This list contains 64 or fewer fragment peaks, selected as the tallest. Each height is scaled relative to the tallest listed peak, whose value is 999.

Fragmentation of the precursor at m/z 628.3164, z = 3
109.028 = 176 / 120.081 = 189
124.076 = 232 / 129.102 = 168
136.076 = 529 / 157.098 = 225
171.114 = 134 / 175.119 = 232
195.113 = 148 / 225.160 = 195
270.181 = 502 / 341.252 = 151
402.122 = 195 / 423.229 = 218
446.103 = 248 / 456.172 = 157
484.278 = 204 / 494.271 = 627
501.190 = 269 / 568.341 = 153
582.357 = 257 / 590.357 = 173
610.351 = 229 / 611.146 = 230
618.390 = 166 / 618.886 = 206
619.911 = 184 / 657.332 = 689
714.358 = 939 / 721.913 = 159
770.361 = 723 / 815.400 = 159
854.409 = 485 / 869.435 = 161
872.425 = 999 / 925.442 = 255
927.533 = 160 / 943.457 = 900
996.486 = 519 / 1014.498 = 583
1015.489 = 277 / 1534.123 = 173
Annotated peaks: y1 175.119, y3 423.229, y4 494.271, y5 657.332, y6 714.358, y7 815.400, y8 872.425, y9 943.457, y10 1014.498, b2 157.098, b3 270.181, b5 484.278, b8 770.361, b9 869.435, y8-H2O 854.409, y9-H2O 925.442, y10-H2O 996.486, a2 129.102, internal GL 171.114, internal DGDN 402.122, immonium F 120.081, immonium Y 136.076
Sequence: VGLVDGDNVAAGTGYATFR (confidence 99%)
Modifications: none
Error: +2.8 ppm
Matched intensity: 71%
Bond coverage: 13 of 18
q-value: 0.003
From protein: Parallel beta-helix repeat protein (AFUA_5G01120, Q4WDY6)
Position in protein: 213-231
Precursor neutral mass: 1881.927 Da
Residues whose order the peaks leave open: V1-G2, V4-D5, G6-N8, T17-F18

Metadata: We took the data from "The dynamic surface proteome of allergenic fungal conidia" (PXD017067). The digest was prepared with trypsin. Instrument for these spectra: Q Exactive.